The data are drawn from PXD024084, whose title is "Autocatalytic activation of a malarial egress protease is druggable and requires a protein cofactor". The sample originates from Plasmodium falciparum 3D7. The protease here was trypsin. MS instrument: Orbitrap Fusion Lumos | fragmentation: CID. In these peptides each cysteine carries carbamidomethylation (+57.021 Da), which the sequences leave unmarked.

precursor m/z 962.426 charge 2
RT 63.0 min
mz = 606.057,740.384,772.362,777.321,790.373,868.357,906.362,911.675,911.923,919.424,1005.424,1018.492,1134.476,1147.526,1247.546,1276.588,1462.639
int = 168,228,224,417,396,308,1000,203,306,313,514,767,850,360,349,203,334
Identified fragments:
mz,ion
772.362,b7-H2O
777.321,y7
790.373,b7
906.362,y8
919.424,b8
1005.424,y9
1018.492,b9
1134.476,y10
1147.526,b10
1247.546,y11
1276.588,b11
1462.639,y13
Peptide matches:
1. TSCISQIEVEEQGNCGL (0.90)
Modified residues: only the fixed ones; Intensity explained: 83%; Source protein: Serine-repeat antigen protein 6 (SERA6, Q9TY96); Observed mass: 1922.837 Da; Residues whose order the peaks leave open: T1-I4, S5-Q6, Q12-L17